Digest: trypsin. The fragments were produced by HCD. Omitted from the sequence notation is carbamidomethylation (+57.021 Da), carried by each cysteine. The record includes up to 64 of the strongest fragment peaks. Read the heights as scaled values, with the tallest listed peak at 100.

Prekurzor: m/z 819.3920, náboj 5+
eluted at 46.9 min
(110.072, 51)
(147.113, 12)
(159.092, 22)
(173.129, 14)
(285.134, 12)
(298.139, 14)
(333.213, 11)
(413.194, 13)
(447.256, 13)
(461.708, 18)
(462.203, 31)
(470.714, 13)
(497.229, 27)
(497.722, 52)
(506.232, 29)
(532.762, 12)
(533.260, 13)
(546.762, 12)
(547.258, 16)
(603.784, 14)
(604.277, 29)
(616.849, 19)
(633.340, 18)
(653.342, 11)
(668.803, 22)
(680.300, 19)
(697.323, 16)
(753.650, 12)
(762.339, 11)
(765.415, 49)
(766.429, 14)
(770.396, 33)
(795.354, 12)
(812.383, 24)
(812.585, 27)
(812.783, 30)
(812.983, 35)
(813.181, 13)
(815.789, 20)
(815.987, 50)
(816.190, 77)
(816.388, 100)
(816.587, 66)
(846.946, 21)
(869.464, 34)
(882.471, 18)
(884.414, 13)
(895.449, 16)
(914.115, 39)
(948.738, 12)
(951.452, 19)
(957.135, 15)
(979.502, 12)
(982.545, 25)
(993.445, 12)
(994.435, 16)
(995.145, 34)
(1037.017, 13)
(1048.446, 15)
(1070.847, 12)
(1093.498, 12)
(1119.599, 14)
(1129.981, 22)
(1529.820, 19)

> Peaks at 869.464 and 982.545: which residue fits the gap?
The residue mass of leucine or isoleucine (L/I) is 113.084, which matches the gap of 113.081.

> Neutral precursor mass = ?
Mass (neutral) 4091.924 Da, computed as (m/z − 1.00728) × 5.

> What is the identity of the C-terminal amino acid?
It is lysine (K).

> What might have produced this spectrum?
QFHFHWGAVNEGGSEHTVDGHAYPAELHLVHWNSVK [99%]

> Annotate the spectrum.
147.11 [y1] | 333.21 [y3] | 447.26 [y4] | 633.34 [y5] | 770.40 [y6] | 869.46 [y7] | 982.55 [y8] | 1119.60 [y9] | 616.85 [y10++] | 1529.82 [y13] | 765.42 [y13++] | 846.95 [y14++] | 882.47 [y15++] | 979.50 [y17++] | 653.34 [y17+++] | 1037.02 [y18++] | 914.12 [y25+++] | 957.14 [y26+++] | 995.15 [y27+++] | 1070.85 [y30+++] | 413.19 [b3] | 697.32 [b5] | 470.71 [b7++] | 506.23 [b8++] | 680.30 [b5-NH3] | 461.71 [b7-H2O++] | 462.20 [b7-NH3++] | 993.45 [b8-H2O] | 994.44 [b8-NH3] | 497.23 [b8-H2O++] | 497.72 [b8-NH3++] | 1093.50 [b9-NH3] | 546.76 [b9-H2O++] | 547.26 [b9-NH3++] | 603.78 [b10-H2O++] | 604.28 [b10-NH3++] | 668.80 [b11-NH3++] | 815.79 [prec-H2O^5] | 815.99 [prec-NH3^5] | 285.13 [int FH] | 298.14 [int PAE] | 110.07 [immonium H] | 159.09 [immonium W] | 816.19 [prec-NH3^5 13C] | 816.39 [prec-NH3^5 13C2] | 816.59 [prec-NH3^5 13C3]